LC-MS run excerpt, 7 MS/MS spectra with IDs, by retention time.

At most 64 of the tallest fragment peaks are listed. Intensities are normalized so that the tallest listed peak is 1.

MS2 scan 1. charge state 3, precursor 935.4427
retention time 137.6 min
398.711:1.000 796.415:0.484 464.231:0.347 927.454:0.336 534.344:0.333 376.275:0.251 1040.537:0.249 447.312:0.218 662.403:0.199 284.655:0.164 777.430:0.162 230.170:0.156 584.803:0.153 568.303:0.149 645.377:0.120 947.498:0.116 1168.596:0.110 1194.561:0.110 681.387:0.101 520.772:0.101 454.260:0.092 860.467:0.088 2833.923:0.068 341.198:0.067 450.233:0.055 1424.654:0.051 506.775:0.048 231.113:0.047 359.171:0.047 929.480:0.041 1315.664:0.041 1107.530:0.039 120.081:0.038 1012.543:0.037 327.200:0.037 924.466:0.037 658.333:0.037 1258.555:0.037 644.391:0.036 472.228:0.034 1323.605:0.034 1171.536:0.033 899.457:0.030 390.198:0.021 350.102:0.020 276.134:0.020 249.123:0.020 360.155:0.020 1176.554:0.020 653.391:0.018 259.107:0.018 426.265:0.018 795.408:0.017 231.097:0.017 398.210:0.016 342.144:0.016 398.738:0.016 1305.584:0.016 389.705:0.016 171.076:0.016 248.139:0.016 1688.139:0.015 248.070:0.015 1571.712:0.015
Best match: [TMT6plex]-SHNLDMIQFTESC[Carbamidomethyl]SM[Oxidation]DQSAK[TMT6plex] via the M+1 peak [99%]
Formula: C110[13C]8H189N29[15N]2O41S3 | Monoisotopic mass: 2802.3028 Da | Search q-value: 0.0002 | Organism: Homo sapiens | Measured neutral mass: 2803.306 Da (M+1 peak)
Marked peaks:
398.711:1.000[b5^2] 796.415:0.484[b5] 464.231:0.347[b6^2] 927.454:0.336[b6] 534.344:0.333[y3] 376.275:0.251[y1] 1040.537:0.249[b7] 447.312:0.218[y2] 662.403:0.199[y4] 284.655:0.164[b3^2] 777.430:0.162[y5] 230.170:0.156[intact tag] 584.803:0.153[b8^2] 568.303:0.149[b3] 645.377:0.120[y4-NH3] 947.498:0.116[y7-CH4SO] 1168.596:0.110[b8] 1194.561:0.110[y9-CH4SO] 681.387:0.101[b4] 520.772:0.101[b7^2] 454.260:0.092[b2] 860.467:0.088[y6-CH4SO] 2833.923:0.068[?] 341.198:0.067[b4^2] 450.233:0.055[?] 1424.654:0.051[y11-CH4SO] 506.775:0.048[?] 231.113:0.047[FT-H2O internal] 359.171:0.047[?] 929.480:0.041[?] 1315.664:0.041[b9] 1107.530:0.039[y8-CH4SO] 120.081:0.038[Imm-F] 1012.543:0.037[a7] 327.200:0.037[?] 924.466:0.037[y6] 658.333:0.037[b9^2] 1258.555:0.037[y9] 644.391:0.036[y4-H2O] 472.228:0.034[?] 1323.605:0.034[y10-CH4SO] 1171.536:0.033[y8] 899.457:0.030[a6] 390.198:0.021[b5-NH3^2] 350.102:0.020[SM[Oxidation]D internal] 276.134:0.020[QF internal] 249.123:0.020[FT internal] 360.155:0.020[LDM internal] 1176.554:0.020[?] 653.391:0.018[a4] 259.107:0.018[?] 426.265:0.018[a2] 795.408:0.017[?] 231.097:0.017[TE internal] 398.210:0.016[?] 342.144:0.016[?] 398.738:0.016[?] 1305.584:0.016[?] 389.705:0.016[b5-H2O^2] 171.076:0.016[?] 248.139:0.016[QF-CO internal] 1688.139:0.015[?] 248.070:0.015[SC[Carbamidomethyl] internal] 1571.712:0.015[y12-CH4SO]

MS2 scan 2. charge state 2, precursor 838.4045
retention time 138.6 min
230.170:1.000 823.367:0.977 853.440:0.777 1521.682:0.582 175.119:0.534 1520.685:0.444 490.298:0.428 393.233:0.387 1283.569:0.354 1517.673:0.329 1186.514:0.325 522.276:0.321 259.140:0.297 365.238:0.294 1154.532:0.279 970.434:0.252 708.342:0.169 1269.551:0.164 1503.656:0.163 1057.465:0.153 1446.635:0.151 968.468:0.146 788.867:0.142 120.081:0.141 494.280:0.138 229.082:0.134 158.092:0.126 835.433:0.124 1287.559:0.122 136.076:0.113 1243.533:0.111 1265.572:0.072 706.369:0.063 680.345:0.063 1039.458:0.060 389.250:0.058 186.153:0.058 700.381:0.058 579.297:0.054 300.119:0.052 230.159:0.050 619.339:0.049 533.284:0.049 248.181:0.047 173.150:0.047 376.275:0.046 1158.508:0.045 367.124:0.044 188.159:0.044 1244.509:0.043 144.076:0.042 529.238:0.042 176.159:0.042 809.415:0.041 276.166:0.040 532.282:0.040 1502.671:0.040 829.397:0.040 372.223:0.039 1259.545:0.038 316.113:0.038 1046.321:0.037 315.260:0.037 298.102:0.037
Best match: [TMT6plex]-YEGEDFSETLTR [99%]
Formula: C70[13C]4H111N16[15N]O27 | Monoisotopic mass: 1674.7940 Da | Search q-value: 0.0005 | Organism: Homo sapiens | Measured neutral mass: 1674.794 Da | Cleavage: one end was not made by the enzyme
Marked peaks:
230.170:1.000[intact tag] 823.367:0.977[b5] 853.440:0.777[y7] 1521.682:0.582[?] 175.119:0.534[y1] 1520.685:0.444[?] 490.298:0.428[y4] 393.233:0.387[b1] 1283.569:0.354[y11] 1517.673:0.329[?] 1186.514:0.325[b8] 522.276:0.321[b2] 259.140:0.297[y2-NH3] 365.238:0.294[a1] 1154.532:0.279[y10] 970.434:0.252[b6] 708.342:0.169[b4] 1269.551:0.164[b9-H2O] 1503.656:0.163[?] 1057.465:0.153[b7] 1446.635:0.151[?] 968.468:0.146[y8] 788.867:0.142[?] 120.081:0.141[Imm-F] 494.280:0.138[a2] 229.082:0.134[?] 158.092:0.126[y1-NH3] 835.433:0.124[y7-H2O] 1287.559:0.122[b9] 136.076:0.113[Imm-Y] 1243.533:0.111[?] 1265.572:0.072[y11-H2O] 706.369:0.063[y6] 680.345:0.063[a4] 1039.458:0.060[b7-H2O] 389.250:0.058[y3] 186.153:0.058[?] 700.381:0.058[?] 579.297:0.054[b3] 300.119:0.052[?] 230.159:0.050[?] 619.339:0.049[y5] 533.284:0.049[?] 248.181:0.047[?] 173.150:0.047[?] 376.275:0.046[?] 1158.508:0.045[a8] 367.124:0.044[?] 188.159:0.044[?] 1244.509:0.043[?] 144.076:0.042[?] 529.238:0.042[?] 176.159:0.042[?] 809.415:0.041[?] 276.166:0.040[y2] 532.282:0.040[?] 1502.671:0.040[?] 829.397:0.040[parent-H2O^2] 372.223:0.039[y3-NH3] 1259.545:0.038[?] 316.113:0.038[EGE internal] 1046.321:0.037[?] 315.260:0.037[?] 298.102:0.037[EGE-H2O internal]

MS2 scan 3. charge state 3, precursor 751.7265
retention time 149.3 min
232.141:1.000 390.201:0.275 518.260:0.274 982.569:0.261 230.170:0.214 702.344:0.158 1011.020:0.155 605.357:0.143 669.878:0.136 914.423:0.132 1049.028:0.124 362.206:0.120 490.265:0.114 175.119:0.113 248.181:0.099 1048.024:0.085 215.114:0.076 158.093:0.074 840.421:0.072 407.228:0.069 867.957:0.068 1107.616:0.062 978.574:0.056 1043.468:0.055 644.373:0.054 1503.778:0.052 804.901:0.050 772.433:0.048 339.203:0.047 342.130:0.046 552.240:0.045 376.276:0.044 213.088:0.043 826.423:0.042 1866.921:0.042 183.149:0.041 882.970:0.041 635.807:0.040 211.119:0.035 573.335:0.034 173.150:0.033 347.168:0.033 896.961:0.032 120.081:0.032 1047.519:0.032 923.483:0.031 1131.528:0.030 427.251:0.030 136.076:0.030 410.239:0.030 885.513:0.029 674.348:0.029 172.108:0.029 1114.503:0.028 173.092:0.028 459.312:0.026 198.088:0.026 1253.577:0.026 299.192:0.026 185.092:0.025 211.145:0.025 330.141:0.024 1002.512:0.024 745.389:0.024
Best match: [TMT6plex]-C[Carbamidomethyl]QPSPDEARPLQALLDGR via the M+1 peak [99%]
Formula: C92[13C]4H159N28[15N]O31S | Monoisotopic mass: 2251.1582 Da | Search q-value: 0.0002 | Organism: Homo sapiens | Measured neutral mass: 2252.158 Da (M+1 peak)
Marked peaks:
232.141:1.000[y2] 390.201:0.275[b1] 518.260:0.274[b2] 982.569:0.261[y9] 230.170:0.214[intact tag] 702.344:0.158[b4] 1011.020:0.155[b16^2] 605.357:0.143[y11^2] 669.878:0.136[y12^2] 914.423:0.132[b6] 1049.028:0.124[?] 362.206:0.120[a1] 490.265:0.114[a2] 175.119:0.113[y1] 248.181:0.099[?] 1048.024:0.085[?] 215.114:0.076[y2-NH3] 158.093:0.074[y1-NH3] 840.421:0.072[b13^2] 407.228:0.069[?] 867.957:0.068[y16^2] 1107.616:0.062[?] 978.574:0.056[?] 1043.468:0.055[b7] 644.373:0.054[y6] 1503.778:0.052[?] 804.901:0.050[b12^2] 772.433:0.048[y7] 339.203:0.047[PLQ internal] 342.130:0.046[PDE internal] 552.240:0.045[?] 376.276:0.044[?] 213.088:0.043[PD internal] 826.423:0.042[?] 1866.921:0.042[?] 183.149:0.041[PL-CO internal] 882.970:0.041[?] 635.807:0.040[b9^2] 211.119:0.035[?] 573.335:0.034[y5] 173.150:0.033[?] 347.168:0.033[y3] 896.961:0.032[b14^2] 120.081:0.032[?] 1047.519:0.032[?] 923.483:0.031[y17-NH3^2] 1131.528:0.030[?] 427.251:0.030[?] 136.076:0.030[?] 410.239:0.030[PLQA internal] 885.513:0.029[y8] 674.348:0.029[a4] 172.108:0.029[?] 1114.503:0.028[b8] 173.092:0.028[?] 459.312:0.026[?] 198.088:0.026[?] 1253.577:0.026[b9-NH3] 299.192:0.026[?] 185.092:0.025[PS internal] 211.145:0.025[PL internal] 330.141:0.024[y3-NH3] 1002.512:0.024[b16-NH3^2] 745.389:0.024[parent-H2O^3]

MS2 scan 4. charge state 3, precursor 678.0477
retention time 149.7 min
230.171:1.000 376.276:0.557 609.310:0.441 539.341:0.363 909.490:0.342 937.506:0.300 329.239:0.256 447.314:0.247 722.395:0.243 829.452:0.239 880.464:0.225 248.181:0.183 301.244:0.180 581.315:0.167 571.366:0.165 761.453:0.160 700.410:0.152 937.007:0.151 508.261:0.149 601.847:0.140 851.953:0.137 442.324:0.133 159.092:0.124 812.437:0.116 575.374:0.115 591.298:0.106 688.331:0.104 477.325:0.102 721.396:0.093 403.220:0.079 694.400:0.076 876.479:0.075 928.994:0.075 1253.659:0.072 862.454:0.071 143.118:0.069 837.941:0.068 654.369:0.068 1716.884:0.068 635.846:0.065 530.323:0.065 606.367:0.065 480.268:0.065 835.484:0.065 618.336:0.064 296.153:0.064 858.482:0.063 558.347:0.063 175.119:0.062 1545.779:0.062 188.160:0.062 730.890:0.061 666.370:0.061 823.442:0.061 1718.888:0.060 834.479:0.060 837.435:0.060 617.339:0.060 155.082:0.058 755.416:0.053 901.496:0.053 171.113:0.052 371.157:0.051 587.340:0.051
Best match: [TMT6plex]-VLEEELGRDWQAK[TMT6plex] via the M+1 peak [99%]
Formula: C85[13C]8H149N21[15N]2O27 | Monoisotopic mass: 2030.1202 Da | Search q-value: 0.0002 | Organism: Homo sapiens | Measured neutral mass: 2031.121 Da (M+1 peak)
Marked peaks:
230.171:1.000[intact tag] 376.276:0.557[y1] 609.310:0.441[?] 539.341:0.363[?] 909.490:0.342[?] 937.506:0.300[?] 329.239:0.256[b1] 447.314:0.247[y2] 722.395:0.243[?] 829.452:0.239[b5] 880.464:0.225[?] 248.181:0.183[?] 301.244:0.180[a1] 581.315:0.167[?] 571.366:0.165[b3] 761.453:0.160[y4] 700.410:0.152[b4] 937.007:0.151[?] 508.261:0.149[?] 601.847:0.140[y8^2] 851.953:0.137[y12^2] 442.324:0.133[b2] 159.092:0.124[Imm-W] 812.437:0.116[?] 575.374:0.115[y3] 591.298:0.106[?] 688.331:0.104[?] 477.325:0.102[?] 721.396:0.093[?] 403.220:0.079[?] 694.400:0.076[?] 876.479:0.075[y5] 928.994:0.075[?] 1253.659:0.072[b9-NH3] 862.454:0.071[?] 143.118:0.069[?] 837.941:0.068[?] 654.369:0.068[?] 1716.884:0.068[?] 635.846:0.065[b9^2] 530.323:0.065[?] 606.367:0.065[?] 480.268:0.065[?] 835.484:0.065[?] 618.336:0.064[?] 296.153:0.064[?] 858.482:0.063[?] 558.347:0.063[y3-NH3] 175.119:0.062[?] 1545.779:0.062[?] 188.160:0.062[?] 730.890:0.061[y10^2] 666.370:0.061[y9^2] 823.442:0.061[?] 1718.888:0.060[?] 834.479:0.060[?] 837.435:0.060[?] 617.339:0.060[?] 155.082:0.058[?] 755.416:0.053[?] 901.496:0.053[?] 171.113:0.052[?] 371.157:0.051[?] 587.340:0.051[?]

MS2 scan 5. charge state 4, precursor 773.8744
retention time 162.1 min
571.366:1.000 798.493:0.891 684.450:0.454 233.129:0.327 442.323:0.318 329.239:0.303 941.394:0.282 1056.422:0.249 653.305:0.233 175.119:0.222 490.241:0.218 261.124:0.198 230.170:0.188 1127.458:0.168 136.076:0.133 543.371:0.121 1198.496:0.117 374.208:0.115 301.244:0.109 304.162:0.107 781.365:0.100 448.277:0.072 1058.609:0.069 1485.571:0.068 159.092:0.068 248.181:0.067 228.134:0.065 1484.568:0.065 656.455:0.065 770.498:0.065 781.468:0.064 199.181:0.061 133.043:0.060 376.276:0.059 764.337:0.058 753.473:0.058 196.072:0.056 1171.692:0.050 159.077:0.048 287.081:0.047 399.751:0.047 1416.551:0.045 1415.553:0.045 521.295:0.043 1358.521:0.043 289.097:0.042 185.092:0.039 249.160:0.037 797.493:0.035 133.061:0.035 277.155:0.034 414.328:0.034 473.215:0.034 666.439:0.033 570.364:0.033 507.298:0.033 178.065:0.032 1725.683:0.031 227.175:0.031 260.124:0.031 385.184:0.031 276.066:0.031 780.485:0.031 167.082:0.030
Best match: [TMT6plex]-VIEINPYLLGTM[Oxidation]SGC[Carbamidomethyl]AADC[Carbamidomethyl]QYWER via the M+1 peak [90%]
Formula: C132[13C]4H208N33[15N]O42S3 | Monoisotopic mass: 3090.4452 Da | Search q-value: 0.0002 | Organism: Homo sapiens | Measured neutral mass: 3091.468 Da (M+1 peak)
Marked peaks:
571.366:1.000[b3] 798.493:0.891[b5] 684.450:0.454[b4] 233.129:0.327[PY-CO internal] 442.323:0.318[b2] 329.239:0.303[b1] 941.394:0.282[y6] 1056.422:0.249[y7] 653.305:0.233[y4] 175.119:0.222[y1] 490.241:0.218[y3] 261.124:0.198[PY internal] 230.170:0.188[intact tag] 1127.458:0.168[y8] 136.076:0.133[Imm-Y] 543.371:0.121[a3] 1198.496:0.117[y9] 374.208:0.115[PYL internal] 301.244:0.109[a1] 304.162:0.107[y2] 781.365:0.100[y5] 448.277:0.072[?] 1058.609:0.069[b7] 1485.571:0.068[y12-H2O 13C] 159.092:0.068[Imm-W] 248.181:0.067[?] 228.134:0.065[IN internal] 1484.568:0.065[y12-H2O] 656.455:0.065[a4] 770.498:0.065[a5] 781.468:0.064[b5-NH3] 199.181:0.061[LL-CO internal] 133.043:0.060[Imm-C(cam)] 376.276:0.059[?] 764.337:0.058[y5-NH3] 753.473:0.058[?] 196.072:0.056[?] 1171.692:0.050[b8] 159.077:0.048[GT internal] 287.081:0.047[?] 399.751:0.047[?] 1416.551:0.045[y11 13C] 1415.553:0.045[y11] 521.295:0.043[?] 1358.521:0.043[y10] 289.097:0.042[C[Carbamidomethyl]Q internal] 185.092:0.039[?] 249.160:0.037[YL-CO internal] 797.493:0.035[?] 133.061:0.035[?] 277.155:0.034[YL internal] 414.328:0.034[a2] 473.215:0.034[y3-NH3] 666.439:0.033[b4-H2O] 570.364:0.033[?] 507.298:0.033[?] 178.065:0.032[?] 1725.683:0.031[?] 227.175:0.031[LL internal] 260.124:0.031[?] 385.184:0.031[?] 276.066:0.031[DC[Carbamidomethyl] internal] 780.485:0.031[b5-H2O] 167.082:0.030[?]

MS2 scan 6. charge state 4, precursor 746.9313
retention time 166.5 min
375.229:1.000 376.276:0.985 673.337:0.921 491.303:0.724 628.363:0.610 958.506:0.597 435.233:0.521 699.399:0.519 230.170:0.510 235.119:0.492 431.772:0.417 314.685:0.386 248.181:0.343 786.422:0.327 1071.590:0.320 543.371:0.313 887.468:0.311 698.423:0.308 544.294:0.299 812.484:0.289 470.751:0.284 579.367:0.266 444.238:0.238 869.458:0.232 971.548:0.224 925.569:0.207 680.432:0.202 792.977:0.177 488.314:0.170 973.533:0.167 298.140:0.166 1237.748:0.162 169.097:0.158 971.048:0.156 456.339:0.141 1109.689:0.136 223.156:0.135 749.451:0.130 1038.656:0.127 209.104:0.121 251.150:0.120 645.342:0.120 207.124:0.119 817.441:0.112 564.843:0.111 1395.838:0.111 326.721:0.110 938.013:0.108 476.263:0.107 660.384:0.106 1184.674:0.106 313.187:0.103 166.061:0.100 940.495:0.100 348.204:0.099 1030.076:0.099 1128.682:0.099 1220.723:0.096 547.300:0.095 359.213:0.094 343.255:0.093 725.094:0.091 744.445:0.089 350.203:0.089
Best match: [TMT6plex]-EGQELTALLNTPHIQALLLAHDK[TMT6plex] via the M+1 peak [99%]
Formula: C128[13C]8H225N33[15N]2O39 | Monoisotopic mass: 2982.6908 Da | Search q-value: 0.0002 | Organism: Homo sapiens | Measured neutral mass: 2983.696 Da (M+1 peak)
Marked peaks:
375.229:1.000[?] 376.276:0.985[y1] 673.337:0.921[b4] 491.303:0.724[y2] 628.363:0.610[y3] 958.506:0.597[b7] 435.233:0.521[?] 699.399:0.519[y4] 230.170:0.510[intact tag] 235.119:0.492[PH internal] 431.772:0.417[?] 314.685:0.386[y3^2] 248.181:0.343[?] 786.422:0.327[b5] 1071.590:0.320[b8] 543.371:0.313[?] 887.468:0.311[b6] 698.423:0.308[?] 544.294:0.299[b3] 812.484:0.289[y5] 470.751:0.284[?] 579.367:0.266[?] 444.238:0.238[?] 869.458:0.232[b6-H2O] 971.548:0.224[?] 925.569:0.207[y6] 680.432:0.202[?] 792.977:0.177[y12^2] 488.314:0.170[?] 973.533:0.167[b16^2] 298.140:0.166[?] 1237.748:0.162[y9] 169.097:0.158[?] 971.048:0.156[?] 456.339:0.141[?] 1109.689:0.136[y8] 223.156:0.135[HI-CO internal] 749.451:0.130[?] 1038.656:0.127[y7] 209.104:0.121[AH internal] 251.150:0.120[HI internal] 645.342:0.120[a4] 207.124:0.119[PH-CO internal] 817.441:0.112[b13^2] 564.843:0.111[?] 1395.838:0.111[?] 326.721:0.110[?] 938.013:0.108[b15^2] 476.263:0.107[PHIQ internal] 660.384:0.106[PHIQAL internal] 1184.674:0.106[b9] 313.187:0.103[IQA internal] 166.061:0.100[?] 940.495:0.100[b7-H2O] 348.204:0.099[PHI internal] 1030.076:0.099[b17^2] 1128.682:0.099[?] 1220.723:0.096[?] 547.300:0.095[PHIQA internal] 359.213:0.094[b1] 343.255:0.093[?] 725.094:0.091[?] 744.445:0.089[y11^2] 350.203:0.089[y4^2]

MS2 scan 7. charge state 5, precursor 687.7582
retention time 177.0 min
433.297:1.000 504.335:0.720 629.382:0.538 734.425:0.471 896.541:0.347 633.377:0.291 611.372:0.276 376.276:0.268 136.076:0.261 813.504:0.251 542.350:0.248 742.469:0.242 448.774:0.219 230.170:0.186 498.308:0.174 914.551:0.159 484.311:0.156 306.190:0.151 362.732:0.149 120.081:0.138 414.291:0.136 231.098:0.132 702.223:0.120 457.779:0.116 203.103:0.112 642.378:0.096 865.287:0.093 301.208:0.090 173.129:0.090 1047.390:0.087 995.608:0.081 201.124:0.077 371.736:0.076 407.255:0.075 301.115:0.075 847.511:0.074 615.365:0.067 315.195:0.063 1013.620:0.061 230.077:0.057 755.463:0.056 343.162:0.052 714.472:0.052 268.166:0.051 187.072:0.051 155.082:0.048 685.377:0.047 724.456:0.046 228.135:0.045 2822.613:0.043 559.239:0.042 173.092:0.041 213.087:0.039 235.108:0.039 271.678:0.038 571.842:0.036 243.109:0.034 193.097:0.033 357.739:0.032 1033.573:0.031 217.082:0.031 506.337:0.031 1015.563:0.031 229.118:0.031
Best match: [TMT6plex]-ALQSLATVFSSSGYQGETDLNDAITEAGK[TMT6plex] via the M+3 peak [90%] / [TMT6plex]-ALQSLATVFSSSGYQGETDLN[Deamidated]DAITEAGK[TMT6plex] via the M+2 peak [5%]
The extra dalton could be deamidation or an isotope peak.
Formula: C143[13C]8H241N35[15N]2O53 | Monoisotopic mass: 3430.7510 Da | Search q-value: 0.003 | Organism: Homo sapiens | Measured neutral mass: 3433.755 Da (M+3 peak)
Marked peaks (best match):
433.297:1.000[y2] 504.335:0.720[y3] 629.382:0.538[b4] 734.425:0.471[y5] 896.541:0.347[b7-H2O] 633.377:0.291[y4] 611.372:0.276[b4-H2O] 376.276:0.268[y1] 136.076:0.261[Imm-Y] 813.504:0.251[b6] 542.350:0.248[b3] 742.469:0.242[b5] 448.774:0.219[?] 230.170:0.186[intact tag] 498.308:0.174[?] 914.551:0.159[b7] 484.311:0.156[?] 306.190:0.151[?] 362.732:0.149[?] 120.081:0.138[Imm-F] 414.291:0.136[b2] 231.098:0.132[ET internal] 702.223:0.120[?] 457.779:0.116[?] 203.103:0.112[ET-CO internal] 642.378:0.096[?] 865.287:0.093[?] 301.208:0.090[b1] 173.129:0.090[SL-CO internal] 1047.390:0.087[?] 995.608:0.081[b8-H2O] 201.124:0.077[SL internal] 371.736:0.076[?] 407.255:0.075[?] 301.115:0.075[NDA internal] 847.511:0.074[y6] 615.365:0.067[y4-H2O] 315.195:0.063[?] 1013.620:0.061[b8] 230.077:0.057[ND internal] 755.463:0.056[?] 343.162:0.052[DLN internal] 714.472:0.052[a5] 268.166:0.051[?] 187.072:0.051[GE internal] 155.082:0.048[AT-H2O internal] 685.377:0.047[?] 724.456:0.046[b5-H2O] 228.135:0.045[LN internal] 2822.613:0.043[?] 559.239:0.042[?] 173.092:0.041[AT internal] 213.087:0.039[ET-H2O internal] 235.108:0.039[FS internal] 271.678:0.038[?] 571.842:0.036[?] 243.109:0.034[?] 193.097:0.033[?] 357.739:0.032[?] 1033.573:0.031[y8] 217.082:0.031[TD internal] 506.337:0.031[?] 1015.563:0.031[y8-H2O] 229.118:0.031[DL internal]

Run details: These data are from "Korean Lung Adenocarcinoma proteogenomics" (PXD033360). Taxon: Homo sapiens. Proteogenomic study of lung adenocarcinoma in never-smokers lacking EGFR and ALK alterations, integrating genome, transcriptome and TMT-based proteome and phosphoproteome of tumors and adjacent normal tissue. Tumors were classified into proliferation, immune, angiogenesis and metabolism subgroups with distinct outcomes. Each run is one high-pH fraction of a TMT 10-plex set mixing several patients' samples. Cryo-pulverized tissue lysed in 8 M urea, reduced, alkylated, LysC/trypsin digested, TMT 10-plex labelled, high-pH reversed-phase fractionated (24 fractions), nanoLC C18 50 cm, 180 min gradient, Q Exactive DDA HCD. Sample conditions: material: lung tissue; clinical group: never-smoker lung adenocarcinoma without EGFR or ALK alteration; extract: tryptic peptides, high-pH reversed-phase fraction, global proteome; fraction: 10. Protease used: trypsin. How were the spectra acquired? On Q Exactive, using HCD.